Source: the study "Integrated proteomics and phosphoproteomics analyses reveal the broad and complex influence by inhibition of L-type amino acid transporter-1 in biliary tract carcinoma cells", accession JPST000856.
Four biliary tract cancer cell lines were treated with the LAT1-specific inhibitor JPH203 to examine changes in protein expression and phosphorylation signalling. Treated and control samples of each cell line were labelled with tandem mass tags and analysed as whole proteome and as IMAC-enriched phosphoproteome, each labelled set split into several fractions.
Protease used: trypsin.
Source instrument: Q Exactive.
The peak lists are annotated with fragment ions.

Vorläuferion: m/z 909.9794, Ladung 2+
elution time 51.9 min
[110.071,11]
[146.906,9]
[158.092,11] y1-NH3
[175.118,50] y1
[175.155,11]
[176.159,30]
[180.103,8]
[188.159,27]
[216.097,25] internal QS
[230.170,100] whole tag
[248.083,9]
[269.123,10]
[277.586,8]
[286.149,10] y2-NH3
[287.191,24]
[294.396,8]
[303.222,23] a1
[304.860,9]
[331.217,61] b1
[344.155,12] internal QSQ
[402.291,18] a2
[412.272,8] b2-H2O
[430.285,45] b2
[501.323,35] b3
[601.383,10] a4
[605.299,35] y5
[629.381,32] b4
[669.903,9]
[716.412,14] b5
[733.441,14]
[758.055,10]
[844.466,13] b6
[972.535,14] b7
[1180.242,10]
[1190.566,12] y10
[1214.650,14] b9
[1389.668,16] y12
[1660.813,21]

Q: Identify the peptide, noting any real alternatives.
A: (tmt)-TVAQSQQLETNSQR
Probability: 99%
Runners-up: none found

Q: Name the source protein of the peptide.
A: Replication factor C subunit 3 (RFC3, P40938), residues 114 to 127.